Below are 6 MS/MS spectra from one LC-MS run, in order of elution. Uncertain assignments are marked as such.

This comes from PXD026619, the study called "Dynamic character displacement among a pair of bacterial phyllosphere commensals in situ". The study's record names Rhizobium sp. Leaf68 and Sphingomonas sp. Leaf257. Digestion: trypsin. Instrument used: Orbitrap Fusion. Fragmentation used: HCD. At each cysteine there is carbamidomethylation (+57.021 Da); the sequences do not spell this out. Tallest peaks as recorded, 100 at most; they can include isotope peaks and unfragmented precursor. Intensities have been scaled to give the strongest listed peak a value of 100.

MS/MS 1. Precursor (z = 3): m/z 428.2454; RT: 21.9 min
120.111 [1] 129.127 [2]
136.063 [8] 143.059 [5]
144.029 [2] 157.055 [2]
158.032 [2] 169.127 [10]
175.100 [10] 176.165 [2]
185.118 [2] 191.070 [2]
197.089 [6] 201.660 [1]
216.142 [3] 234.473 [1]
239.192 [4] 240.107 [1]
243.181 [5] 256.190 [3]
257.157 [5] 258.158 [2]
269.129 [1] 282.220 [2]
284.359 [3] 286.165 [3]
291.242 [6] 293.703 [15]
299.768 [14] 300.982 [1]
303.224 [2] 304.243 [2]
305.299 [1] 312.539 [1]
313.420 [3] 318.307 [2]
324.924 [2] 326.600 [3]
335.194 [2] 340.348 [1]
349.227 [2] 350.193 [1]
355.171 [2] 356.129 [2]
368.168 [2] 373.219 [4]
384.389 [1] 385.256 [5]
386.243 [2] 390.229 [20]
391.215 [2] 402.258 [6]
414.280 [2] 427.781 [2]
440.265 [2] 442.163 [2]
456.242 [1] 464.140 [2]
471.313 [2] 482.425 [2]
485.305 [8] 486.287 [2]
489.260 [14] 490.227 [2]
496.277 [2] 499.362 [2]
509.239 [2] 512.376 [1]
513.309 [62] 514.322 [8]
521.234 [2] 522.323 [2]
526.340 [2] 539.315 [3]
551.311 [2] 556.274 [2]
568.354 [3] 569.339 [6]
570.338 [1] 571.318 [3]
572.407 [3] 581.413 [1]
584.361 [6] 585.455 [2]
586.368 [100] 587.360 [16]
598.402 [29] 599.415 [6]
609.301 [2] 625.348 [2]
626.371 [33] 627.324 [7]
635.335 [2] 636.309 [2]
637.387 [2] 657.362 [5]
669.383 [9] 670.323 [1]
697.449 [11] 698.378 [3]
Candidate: unassigned

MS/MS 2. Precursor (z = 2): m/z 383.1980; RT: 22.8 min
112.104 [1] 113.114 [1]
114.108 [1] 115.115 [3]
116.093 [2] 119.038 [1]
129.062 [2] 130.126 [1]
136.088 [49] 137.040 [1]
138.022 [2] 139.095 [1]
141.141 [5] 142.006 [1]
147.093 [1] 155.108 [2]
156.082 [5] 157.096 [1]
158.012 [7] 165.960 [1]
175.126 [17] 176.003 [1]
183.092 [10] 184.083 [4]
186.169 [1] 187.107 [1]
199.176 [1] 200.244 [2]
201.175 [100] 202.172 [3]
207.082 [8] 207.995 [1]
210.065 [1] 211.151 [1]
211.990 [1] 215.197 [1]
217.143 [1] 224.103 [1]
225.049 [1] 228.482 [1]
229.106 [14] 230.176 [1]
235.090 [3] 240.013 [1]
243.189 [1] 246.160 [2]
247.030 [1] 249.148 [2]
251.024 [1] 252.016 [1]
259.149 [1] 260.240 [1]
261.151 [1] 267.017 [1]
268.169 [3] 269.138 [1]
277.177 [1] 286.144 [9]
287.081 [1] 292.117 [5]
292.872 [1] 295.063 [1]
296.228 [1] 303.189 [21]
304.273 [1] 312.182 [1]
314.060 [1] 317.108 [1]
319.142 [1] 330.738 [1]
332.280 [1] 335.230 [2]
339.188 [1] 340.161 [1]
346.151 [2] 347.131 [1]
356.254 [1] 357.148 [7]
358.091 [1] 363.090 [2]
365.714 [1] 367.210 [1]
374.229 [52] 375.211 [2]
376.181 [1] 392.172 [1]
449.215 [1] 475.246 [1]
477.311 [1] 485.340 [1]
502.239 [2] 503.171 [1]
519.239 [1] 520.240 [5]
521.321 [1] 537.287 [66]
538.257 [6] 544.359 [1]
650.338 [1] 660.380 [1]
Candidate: DLYAGAR (75%)
Explained peaks: y1 = 175.13 | y2 = 246.16 | y3 = 303.19 | y4 = 374.23 | y5 = 537.29 | y5²⁺ = 269.14 | b5 = 520.24 | y3-NH3 = 286.14 | b5-H2O = 502.24

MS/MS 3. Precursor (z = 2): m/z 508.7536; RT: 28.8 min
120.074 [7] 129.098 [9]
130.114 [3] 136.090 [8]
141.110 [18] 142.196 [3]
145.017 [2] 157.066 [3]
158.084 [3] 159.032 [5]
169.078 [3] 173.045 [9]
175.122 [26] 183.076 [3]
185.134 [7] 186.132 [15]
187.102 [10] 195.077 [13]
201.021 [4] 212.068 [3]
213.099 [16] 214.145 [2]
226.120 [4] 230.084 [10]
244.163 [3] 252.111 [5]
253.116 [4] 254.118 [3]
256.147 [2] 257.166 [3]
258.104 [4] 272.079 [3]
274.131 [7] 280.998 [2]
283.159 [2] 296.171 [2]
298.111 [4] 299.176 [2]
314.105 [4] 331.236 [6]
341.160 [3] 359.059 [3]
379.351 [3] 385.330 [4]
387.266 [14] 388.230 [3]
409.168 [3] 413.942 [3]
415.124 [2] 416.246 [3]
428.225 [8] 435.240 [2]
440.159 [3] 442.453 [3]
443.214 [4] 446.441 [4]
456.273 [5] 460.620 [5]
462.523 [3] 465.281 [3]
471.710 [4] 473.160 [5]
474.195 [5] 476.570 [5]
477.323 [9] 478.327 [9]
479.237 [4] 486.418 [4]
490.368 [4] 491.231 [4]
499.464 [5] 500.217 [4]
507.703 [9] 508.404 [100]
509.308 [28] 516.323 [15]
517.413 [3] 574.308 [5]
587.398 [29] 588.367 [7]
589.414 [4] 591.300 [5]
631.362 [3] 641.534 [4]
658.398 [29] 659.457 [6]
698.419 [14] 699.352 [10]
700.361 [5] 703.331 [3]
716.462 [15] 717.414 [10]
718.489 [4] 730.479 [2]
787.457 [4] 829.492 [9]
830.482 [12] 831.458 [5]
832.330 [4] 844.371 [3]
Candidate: DGGEAAEIVR (85%)
Mods: none
Formula: C41H69N13O17
Calculated mass: 1015.4934 Da
Error: -0.8 ppm
Share of listed intensity explained: 14%
Explained peaks: y1 = 175.12 | y3 = 387.27 | y4 = 516.32 | y6 = 658.40 | y7 = 787.46 | b3 = 230.08 | y2-NH3 = 257.17 | b3-H2O = 212.07

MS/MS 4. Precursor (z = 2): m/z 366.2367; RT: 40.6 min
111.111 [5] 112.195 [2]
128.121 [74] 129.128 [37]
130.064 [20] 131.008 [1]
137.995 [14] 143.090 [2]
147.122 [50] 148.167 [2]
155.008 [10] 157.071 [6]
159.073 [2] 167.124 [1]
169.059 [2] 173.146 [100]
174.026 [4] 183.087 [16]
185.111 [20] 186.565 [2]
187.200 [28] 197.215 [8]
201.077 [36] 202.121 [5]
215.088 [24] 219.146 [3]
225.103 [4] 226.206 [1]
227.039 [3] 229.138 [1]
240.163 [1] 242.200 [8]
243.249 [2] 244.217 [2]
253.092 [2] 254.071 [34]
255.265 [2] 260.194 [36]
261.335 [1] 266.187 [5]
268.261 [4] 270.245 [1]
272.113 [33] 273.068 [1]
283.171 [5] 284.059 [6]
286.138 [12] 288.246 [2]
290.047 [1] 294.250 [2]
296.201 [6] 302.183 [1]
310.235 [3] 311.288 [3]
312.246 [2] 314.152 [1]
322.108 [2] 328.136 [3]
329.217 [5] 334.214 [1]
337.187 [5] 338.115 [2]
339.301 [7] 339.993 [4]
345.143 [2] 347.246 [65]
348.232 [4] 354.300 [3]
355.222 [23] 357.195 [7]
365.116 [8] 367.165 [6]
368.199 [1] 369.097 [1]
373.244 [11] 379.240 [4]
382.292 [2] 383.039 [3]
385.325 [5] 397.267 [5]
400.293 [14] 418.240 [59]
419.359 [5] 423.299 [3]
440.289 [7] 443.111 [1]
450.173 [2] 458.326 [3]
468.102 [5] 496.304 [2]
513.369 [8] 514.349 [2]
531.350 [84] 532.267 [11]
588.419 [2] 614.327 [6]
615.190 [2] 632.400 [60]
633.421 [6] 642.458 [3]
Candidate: VTLASLK (40%)
Explained peaks: y2 = 260.19 | y5 = 531.35 | y5²⁺ = 266.19 | y6 = 632.40 | y3-H2O = 329.22 | b3-H2O = 296.20

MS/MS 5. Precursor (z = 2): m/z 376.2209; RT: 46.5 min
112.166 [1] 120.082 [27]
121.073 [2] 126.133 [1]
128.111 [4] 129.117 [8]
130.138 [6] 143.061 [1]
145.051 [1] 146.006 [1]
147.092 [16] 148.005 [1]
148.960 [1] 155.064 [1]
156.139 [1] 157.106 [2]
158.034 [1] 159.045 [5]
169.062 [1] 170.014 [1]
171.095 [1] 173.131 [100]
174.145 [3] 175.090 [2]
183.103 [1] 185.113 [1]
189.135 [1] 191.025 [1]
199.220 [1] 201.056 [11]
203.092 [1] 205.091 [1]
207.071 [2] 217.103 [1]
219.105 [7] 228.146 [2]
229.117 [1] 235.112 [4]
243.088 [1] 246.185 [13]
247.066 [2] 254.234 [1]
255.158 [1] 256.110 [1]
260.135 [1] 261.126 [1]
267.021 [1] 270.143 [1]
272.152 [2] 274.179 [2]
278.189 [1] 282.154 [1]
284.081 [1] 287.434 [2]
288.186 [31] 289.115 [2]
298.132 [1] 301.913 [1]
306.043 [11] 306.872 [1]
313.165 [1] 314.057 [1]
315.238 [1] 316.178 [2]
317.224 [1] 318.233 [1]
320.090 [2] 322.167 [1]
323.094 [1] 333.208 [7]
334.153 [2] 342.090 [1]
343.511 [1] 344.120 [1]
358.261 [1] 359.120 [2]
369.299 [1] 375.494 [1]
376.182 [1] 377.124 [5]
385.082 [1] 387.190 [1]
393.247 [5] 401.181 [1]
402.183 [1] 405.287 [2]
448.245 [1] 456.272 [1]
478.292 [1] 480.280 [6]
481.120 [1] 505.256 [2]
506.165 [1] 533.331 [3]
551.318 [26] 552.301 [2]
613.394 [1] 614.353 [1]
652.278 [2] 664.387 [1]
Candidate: SLASFVK (85%)
Mods: none
Formula: C35H58N8O10
Calculated mass: 750.4276 Da
Error: -0.5 ppm
Share of listed intensity explained: 46%
Explained peaks: y2 = 246.19 | y3 = 393.25 | y4 = 480.28 | y5 = 551.32 | y6 = 664.39 | a2 = 173.13 | imm F = 120.08

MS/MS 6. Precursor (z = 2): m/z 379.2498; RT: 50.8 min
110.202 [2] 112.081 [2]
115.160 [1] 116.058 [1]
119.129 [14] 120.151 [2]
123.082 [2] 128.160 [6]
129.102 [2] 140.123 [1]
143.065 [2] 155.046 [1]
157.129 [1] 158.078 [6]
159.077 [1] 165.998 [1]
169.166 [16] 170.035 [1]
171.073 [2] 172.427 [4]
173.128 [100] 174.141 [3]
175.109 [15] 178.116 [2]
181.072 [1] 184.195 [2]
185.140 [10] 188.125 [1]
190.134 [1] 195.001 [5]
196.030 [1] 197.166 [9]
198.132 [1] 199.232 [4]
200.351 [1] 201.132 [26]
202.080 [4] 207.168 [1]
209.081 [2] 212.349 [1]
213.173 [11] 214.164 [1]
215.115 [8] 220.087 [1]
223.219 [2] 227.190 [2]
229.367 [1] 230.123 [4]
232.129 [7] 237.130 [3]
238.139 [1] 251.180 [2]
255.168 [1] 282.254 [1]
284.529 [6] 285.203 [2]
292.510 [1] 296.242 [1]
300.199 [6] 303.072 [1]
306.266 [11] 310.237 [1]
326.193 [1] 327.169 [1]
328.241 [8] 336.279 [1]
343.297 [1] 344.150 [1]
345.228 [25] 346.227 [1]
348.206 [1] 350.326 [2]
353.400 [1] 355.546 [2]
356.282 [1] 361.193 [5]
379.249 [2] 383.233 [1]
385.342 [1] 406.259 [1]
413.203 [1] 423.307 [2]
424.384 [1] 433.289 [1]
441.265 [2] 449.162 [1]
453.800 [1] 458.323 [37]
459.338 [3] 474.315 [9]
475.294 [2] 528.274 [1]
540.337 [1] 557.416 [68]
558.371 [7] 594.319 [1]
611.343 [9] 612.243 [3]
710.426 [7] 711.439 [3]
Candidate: SIVLIGR (35%)
Explained peaks: y3 = 345.23 | y4 = 458.32 | b3 = 300.20 | y2-NH3 = 215.12 | y4-NH3 = 441.27 | y5-NH3 = 540.34 | a2 = 173.13 | p²⁺ = 379.25 | y3 iso1 = 346.23